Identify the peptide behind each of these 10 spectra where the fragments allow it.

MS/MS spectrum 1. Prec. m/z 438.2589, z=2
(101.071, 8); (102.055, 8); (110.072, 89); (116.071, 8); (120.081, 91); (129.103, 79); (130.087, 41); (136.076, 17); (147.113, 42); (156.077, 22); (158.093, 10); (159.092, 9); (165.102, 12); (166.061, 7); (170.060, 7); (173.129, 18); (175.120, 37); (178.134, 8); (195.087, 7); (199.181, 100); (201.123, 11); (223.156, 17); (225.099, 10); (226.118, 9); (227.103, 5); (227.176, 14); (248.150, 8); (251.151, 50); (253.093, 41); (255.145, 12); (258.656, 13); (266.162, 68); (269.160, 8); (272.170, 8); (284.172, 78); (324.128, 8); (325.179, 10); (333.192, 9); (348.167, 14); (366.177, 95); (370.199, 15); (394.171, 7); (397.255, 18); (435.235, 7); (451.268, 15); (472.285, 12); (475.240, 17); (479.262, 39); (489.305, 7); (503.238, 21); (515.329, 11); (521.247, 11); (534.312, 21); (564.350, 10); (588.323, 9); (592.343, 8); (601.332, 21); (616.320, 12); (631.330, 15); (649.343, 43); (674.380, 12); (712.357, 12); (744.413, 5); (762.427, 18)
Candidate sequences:
#1 LLDHLHK: very high
Calculated mass: 874.5025 Da
Bond coverage: 6 of 6
Cleavage: one end was not made by the enzyme
Matched peaks:
- a2, 199.181
- int LDH, 366.177
- H immonium, 110.072
- y1-H2O, 129.103
- y2, 284.172
- y2-H2O, 266.162
- y5, 649.343
- y1, 147.113
- y1-NH3, 130.087
- b4, 479.262
- y4, 534.312
- int DHLH, 503.238
- y6, 762.427
- y3, 397.255
- y5-H2O, 631.330
- a4, 451.268
- b2, 227.176
- a5, 564.350
- y5++, 325.179
- b5, 592.343
- y6-H2O, 744.413

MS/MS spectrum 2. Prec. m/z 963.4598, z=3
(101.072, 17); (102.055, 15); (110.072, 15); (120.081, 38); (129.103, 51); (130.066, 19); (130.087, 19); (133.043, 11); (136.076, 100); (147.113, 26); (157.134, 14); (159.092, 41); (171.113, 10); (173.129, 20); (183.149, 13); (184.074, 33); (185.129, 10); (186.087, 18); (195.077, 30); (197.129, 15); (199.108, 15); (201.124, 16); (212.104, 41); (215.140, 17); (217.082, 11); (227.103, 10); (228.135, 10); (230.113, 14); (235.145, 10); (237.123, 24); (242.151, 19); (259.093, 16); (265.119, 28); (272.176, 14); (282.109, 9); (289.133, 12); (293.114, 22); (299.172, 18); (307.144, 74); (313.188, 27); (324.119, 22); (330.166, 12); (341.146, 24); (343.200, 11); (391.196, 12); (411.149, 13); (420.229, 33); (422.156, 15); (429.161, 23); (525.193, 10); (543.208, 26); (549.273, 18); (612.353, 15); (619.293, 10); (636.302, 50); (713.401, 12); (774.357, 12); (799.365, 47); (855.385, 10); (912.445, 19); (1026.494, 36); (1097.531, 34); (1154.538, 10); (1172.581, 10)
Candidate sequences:
#1 NPESDPSKWLTYEELANLYSELC(cam)K isolated at M+2: very high
Calculated mass: 2885.3429 Da
Bond coverage: 15 of 23
Matched peaks:
- Y immonium, 136.076
- y2, 307.144
- y1-H2O, 129.103
- y5, 636.302
- y6, 799.365
- W immonium, 159.092
- b2, 212.104
- y8, 1026.494
- y9, 1097.531
- y3, 420.229
- b2-NH3, 195.077
- int TY, 265.119
- int PSK, 313.188
- y1, 147.113
- b5, 543.208
- b3, 341.146
- int TY-CO, 237.123
- int PESD, 429.161
- b3-NH3, 324.119
- int YE, 293.114
- y1-NH3, 130.087
- y7, 912.445
- int LAN, 299.172
- y4, 549.273
- int AN, 186.087
- int LT, 215.140
- int EE, 259.093
- E immonium, 102.055
- int PSKWL, 612.353
- int YEE, 422.156
- int LT-H2O, 197.129
- int PE-CO, 199.108
- int LA-CO, 157.134
- b4-NH3, 411.149
- int PSKWLT, 713.401
- int NLY, 391.196
- y2-H2O, 289.133
- b13++, 774.357
- int SEL, 330.166
- C(cam) immonium, 133.043
- int ES, 217.082
- int PE, 227.103
- b11-H2O++, 619.293
- b10, 1154.538
- b5-H2O, 525.193
- int LA, 185.129
- int NL, 228.135
- y19++, 1172.581
- b8, 855.385

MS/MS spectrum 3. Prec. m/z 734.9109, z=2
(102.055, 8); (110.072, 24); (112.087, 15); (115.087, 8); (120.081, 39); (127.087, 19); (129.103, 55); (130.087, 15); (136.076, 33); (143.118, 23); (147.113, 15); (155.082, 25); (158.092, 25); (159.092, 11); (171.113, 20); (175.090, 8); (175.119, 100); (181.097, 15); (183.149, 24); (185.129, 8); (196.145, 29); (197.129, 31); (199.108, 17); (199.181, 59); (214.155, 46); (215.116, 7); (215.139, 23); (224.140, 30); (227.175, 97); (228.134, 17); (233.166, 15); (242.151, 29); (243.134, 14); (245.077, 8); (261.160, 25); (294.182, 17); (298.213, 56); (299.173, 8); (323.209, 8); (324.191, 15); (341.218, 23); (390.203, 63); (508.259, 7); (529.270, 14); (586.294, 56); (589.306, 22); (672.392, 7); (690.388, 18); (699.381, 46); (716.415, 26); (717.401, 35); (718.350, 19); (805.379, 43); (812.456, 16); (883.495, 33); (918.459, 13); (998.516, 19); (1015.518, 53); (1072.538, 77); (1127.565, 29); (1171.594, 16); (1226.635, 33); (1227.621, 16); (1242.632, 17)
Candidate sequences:
#1 LLAVGPLSE(me)NTGQR: moderate
Matched peaks:
- y1, 175.119
- b2, 227.175
- y10, 1072.538
- a2, 199.181
- b3, 298.213
- y9, 1015.518
- y7, 805.379
- y1-NH3, 158.092
- int LAVG, 341.218
- y6, 718.350
- int AVG, 228.134
- y12, 1242.632
- y11, 1171.594
- R-NH3 immonium, 112.087
- y8, 918.459
- y9++, 508.259

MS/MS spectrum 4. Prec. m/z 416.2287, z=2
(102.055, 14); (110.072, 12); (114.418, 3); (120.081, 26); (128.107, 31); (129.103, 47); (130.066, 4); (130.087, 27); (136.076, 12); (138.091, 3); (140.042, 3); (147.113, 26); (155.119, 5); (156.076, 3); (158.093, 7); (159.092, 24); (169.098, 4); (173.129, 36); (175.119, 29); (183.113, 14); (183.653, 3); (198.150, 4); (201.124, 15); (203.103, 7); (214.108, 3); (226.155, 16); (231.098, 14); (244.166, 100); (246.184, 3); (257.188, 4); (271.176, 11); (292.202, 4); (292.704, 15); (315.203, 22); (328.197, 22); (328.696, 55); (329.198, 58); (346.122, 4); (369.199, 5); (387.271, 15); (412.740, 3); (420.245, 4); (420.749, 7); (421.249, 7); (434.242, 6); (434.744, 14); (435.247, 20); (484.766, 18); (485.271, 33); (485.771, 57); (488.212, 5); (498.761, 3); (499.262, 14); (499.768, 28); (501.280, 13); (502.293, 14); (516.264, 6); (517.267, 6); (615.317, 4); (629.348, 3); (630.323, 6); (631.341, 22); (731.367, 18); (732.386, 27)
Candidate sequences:
#1 VTEWAPK isolated at M+1: high
#2 VTEDVLR: very low
The fragments do not clearly separate these candidates.
Calculated mass: 829.4334 Da
Bond coverage: 6 of 6
Matched peaks for the first candidate:
- y2, 244.166
- y1-H2O, 129.103
- a2, 173.129
- y1-NH3, 130.087
- y1, 147.113
- W immonium, 159.092
- y3, 315.203
- y6, 731.367
- y2-H2O, 226.155
- b2, 201.124
- E immonium, 102.055
- b2-H2O, 183.113
- y4, 501.280
- y5, 630.323
- int TEWA, 488.212

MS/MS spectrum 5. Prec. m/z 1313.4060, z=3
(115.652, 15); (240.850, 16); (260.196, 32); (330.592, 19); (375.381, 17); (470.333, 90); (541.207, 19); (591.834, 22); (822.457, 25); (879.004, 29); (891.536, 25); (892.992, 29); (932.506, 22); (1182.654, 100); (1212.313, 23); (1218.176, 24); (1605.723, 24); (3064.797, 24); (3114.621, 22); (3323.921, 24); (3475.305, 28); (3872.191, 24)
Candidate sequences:
#1 LNPSRPLIPGHPPASHLPLNPVEYLTVAIDSVAPLIK isolated at M+2: low
#2 LNPSRPLIPGHPPASHLPLN(deam)PVEYLTVAIDSVAPLIK isolated at M+1: very low
Deamidation and a 13C precursor both add about 1 Da.
Matched peaks for the first candidate:
- b11, 1182.654
- y4, 470.333
- y2, 260.196
- b17++, 892.992
- b8, 891.536
- b18-H2O++, 932.506
- b11++, 591.834

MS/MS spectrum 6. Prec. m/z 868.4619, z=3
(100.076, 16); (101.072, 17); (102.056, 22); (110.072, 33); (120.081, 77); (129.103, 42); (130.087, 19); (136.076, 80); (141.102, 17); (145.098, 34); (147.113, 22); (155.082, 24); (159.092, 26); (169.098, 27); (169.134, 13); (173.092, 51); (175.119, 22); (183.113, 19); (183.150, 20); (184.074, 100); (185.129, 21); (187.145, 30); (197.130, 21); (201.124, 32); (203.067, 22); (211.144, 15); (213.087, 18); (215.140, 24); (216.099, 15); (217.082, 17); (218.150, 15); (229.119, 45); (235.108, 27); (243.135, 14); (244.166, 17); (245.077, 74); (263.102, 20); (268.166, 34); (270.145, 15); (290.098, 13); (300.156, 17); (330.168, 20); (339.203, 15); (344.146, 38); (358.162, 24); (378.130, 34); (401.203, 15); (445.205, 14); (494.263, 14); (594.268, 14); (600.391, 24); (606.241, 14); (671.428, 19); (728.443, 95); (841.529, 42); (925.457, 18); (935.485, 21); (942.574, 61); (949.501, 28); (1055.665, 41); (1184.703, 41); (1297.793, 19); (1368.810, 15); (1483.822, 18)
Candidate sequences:
#1 ATIDEVDFDIDALELTLGASIRPK isolated at M+1: very high
Calculated mass: 2601.3538 Da
Bond coverage: 13 of 23
Matched peaks:
- y7, 728.443
- F immonium, 120.081
- y9, 942.574
- b2, 173.092
- y8, 841.529
- y1-H2O, 129.103
- y11, 1184.703
- y10, 1055.665
- int DEV, 344.146
- a2, 145.098
- int DFD, 378.130
- b3-H2O, 268.166
- y5, 600.391
- b2-H2O, 155.082
- int IDE, 358.162
- y1, 147.113
- E immonium, 102.056
- int TID, 330.168
- y12, 1297.793
- y1-NH3, 130.087
- y6, 671.428
- int IDA, 300.156
- y2, 244.166
- int GAS, 216.099
- b4, 401.203
- y13, 1368.810

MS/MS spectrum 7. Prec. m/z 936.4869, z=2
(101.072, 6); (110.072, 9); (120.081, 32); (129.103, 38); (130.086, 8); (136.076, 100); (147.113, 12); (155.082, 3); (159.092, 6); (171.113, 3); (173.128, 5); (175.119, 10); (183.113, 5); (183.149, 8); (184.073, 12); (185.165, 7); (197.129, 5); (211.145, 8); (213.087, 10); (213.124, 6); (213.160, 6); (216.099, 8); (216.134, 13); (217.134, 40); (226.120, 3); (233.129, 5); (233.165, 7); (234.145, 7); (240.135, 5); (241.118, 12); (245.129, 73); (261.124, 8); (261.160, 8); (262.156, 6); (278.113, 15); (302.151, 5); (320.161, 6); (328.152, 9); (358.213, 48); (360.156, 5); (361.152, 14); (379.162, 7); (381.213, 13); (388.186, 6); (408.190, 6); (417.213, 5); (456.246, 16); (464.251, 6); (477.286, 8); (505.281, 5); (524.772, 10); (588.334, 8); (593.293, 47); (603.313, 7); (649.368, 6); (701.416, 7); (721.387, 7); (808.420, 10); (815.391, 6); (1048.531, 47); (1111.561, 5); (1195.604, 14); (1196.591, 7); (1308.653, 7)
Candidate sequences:
#1 GVYPFLFPE(me)SKPDFSK: high
Calculated mass: 1870.9505 Da
Bond coverage: 10 of 15
Matched peaks:
- Y immonium, 136.076
- int PF, 245.129
- int PFL, 358.213
- y9, 1048.531
- y5, 593.293
- int PF-CO, 217.134
- a2, 129.103
- F immonium, 120.081
- int PE(me)SK, 456.246
- y10, 1195.604
- y3, 381.213
- y2-H2O, 216.134
- y1, 147.113
- int PE(me), 241.118
- y9++, 524.772
- y7, 808.420
- int PD, 213.087
- int PE(me)S, 328.152
- int FL, 261.160
- y1-NH3, 130.086
- int YP, 261.124
- int FL-CO, 233.165
- y6, 721.387
- y2, 234.145
- int FPE(me), 388.186
- int YPF, 408.190
- int PE(me)-CO, 213.124
- b3, 320.161
- int PFLF, 505.281
- int YP-CO, 233.129
- b4, 417.213
- int PDF, 360.156
- b3-H2O, 302.151

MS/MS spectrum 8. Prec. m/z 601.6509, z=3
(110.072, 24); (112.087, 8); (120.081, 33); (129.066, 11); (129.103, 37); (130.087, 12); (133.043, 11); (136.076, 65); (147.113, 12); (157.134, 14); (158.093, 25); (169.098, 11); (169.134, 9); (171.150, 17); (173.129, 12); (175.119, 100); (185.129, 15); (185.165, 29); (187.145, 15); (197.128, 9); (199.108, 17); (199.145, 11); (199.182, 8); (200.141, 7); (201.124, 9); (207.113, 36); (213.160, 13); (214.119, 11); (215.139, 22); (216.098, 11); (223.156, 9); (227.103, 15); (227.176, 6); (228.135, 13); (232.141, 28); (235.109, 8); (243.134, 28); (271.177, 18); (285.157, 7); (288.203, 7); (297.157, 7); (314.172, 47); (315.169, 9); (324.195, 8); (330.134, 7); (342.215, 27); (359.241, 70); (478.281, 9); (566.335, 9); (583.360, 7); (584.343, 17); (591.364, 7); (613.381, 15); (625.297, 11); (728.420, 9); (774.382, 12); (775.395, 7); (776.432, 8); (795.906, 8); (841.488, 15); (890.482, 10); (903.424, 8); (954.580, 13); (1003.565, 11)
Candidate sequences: no confident match

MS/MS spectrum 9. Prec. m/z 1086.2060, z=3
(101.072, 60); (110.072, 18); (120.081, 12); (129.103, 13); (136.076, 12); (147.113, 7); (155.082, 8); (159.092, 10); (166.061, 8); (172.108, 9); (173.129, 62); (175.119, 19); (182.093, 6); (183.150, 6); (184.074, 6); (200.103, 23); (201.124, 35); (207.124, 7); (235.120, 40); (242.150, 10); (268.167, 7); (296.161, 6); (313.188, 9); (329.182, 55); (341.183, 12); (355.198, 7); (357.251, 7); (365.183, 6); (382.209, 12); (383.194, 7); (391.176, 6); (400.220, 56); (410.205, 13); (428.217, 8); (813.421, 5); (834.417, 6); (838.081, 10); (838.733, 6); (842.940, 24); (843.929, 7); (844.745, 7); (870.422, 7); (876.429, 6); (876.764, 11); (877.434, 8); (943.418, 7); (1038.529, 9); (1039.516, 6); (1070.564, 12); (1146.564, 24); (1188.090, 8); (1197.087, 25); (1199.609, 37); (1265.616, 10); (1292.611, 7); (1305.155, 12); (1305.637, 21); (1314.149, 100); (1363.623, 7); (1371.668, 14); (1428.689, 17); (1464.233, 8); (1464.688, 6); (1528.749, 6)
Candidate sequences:
#1 SLQAIDPHTSEYIDRLTDEGSLYNTIFR isolated at M+2: very high
Calculated mass: 3253.5891 Da
Bond coverage: 15 of 27
Matched peaks:
- y22++, 1314.149
- a2, 173.129
- Q immonium, 101.072
- b4, 400.220
- b3, 329.182
- int PH, 235.120
- y10, 1199.609
- b2, 201.124
- y20++, 1197.087
- y14++, 842.940
- y19++, 1146.564
- int QA, 200.103
- y22-NH3++, 1305.637
- y1, 175.119
- H immonium, 110.072
- y23++, 1371.668
- y9, 1070.564
- y22-H2O++, 1305.155
- b4-H2O, 382.209
- Y immonium, 136.076
- F immonium, 120.081
- int LQ, 242.150
- y21++, 1265.616
- int LQA, 313.188
- y17++, 1038.529
- int QA-CO, 172.108
- int QAID, 428.217
- y20-H2O++, 1188.090
- int PH-CO, 207.124
- b4-NH3, 383.194
- y14-NH3++, 834.417
- y13, 1528.749
- y6, 813.421

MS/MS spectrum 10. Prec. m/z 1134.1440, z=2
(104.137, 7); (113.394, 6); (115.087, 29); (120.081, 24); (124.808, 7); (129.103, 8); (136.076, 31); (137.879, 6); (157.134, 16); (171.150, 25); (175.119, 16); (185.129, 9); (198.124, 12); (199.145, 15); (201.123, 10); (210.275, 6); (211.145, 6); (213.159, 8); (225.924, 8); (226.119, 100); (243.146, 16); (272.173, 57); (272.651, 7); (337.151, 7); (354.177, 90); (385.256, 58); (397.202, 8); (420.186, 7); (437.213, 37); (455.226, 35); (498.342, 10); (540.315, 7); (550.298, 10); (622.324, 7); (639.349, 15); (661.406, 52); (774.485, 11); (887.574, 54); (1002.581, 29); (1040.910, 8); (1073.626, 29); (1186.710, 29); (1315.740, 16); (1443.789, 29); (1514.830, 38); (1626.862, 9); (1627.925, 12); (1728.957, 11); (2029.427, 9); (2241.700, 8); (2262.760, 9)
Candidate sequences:
#1 AIPQQTLAQELADLIYILPR isolated at M+1: very high
Calculated mass: 2265.2733 Da
Bond coverage: 15 of 19
Matched peaks:
- int PQ, 226.119
- int PQQ, 354.177
- y3, 385.256
- y2, 272.173
- y7, 887.574
- y5, 661.406
- y13, 1514.830
- int PQQT, 455.226
- Y immonium, 136.076
- y10, 1186.710
- y8, 1002.581
- y9, 1073.626
- a2, 157.134
- y1, 175.119
- y11, 1315.740
- b6, 639.349
- int PQ-CO, 198.124
- y14, 1627.925
- y6, 774.485
- y15, 1728.957
- y4, 498.342
- b2, 185.129
- b6-NH3, 622.324
- int IP, 211.145

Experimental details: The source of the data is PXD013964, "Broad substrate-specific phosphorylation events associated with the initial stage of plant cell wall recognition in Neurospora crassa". Sample: Neurospora crassa. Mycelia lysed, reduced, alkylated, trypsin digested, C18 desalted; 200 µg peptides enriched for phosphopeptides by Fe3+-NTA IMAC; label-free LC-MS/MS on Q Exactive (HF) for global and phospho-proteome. The sample: strain: FGSC 2489; genotype: wild type; medium: Vogel's salts, pre-grown on 2% sucrose; treatment: D-galacturonic acid + L-rhamnose; dose: 1 mM each; time: 2 minute. Enzyme: trypsin.